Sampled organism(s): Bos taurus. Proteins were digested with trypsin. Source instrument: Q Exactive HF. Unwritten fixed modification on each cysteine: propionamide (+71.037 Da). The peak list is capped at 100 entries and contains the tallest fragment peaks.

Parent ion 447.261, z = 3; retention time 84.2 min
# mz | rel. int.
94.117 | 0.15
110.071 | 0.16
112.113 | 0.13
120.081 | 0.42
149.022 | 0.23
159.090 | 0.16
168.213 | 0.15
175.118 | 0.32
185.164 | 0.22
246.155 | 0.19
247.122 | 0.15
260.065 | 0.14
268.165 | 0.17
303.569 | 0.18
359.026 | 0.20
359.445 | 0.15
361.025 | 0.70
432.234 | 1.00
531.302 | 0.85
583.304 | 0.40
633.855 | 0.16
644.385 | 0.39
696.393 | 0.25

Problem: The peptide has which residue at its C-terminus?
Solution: Arginine, symbol R.

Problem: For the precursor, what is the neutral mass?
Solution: Neutral mass: 1338.761 Da; formula: (m/z − 1.00728) × 3.

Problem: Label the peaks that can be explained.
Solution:
- y1 +R, 175.12
- y2 +A, 246.16
- y3 +W, 432.23
- y4 +V, 531.30
- y5 +I, 644.39
- b6, 583.30
- b7 +L, 696.39
- int. PVA, 268.17
- W immonium, 159.09

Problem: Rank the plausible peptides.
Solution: SPVADLLIVWAR
Confidence: firm
Next best: -

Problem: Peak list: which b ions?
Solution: b6 and b7.

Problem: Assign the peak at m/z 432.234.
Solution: At m/z 432.234 the ion is y3, which denotes the last 3 residues (WAR), charge 1+.

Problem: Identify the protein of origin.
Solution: Glutaryl-CoA dehydrogenase, mitochondrial (GCDH, Q2KHZ9), residues 216 to 227.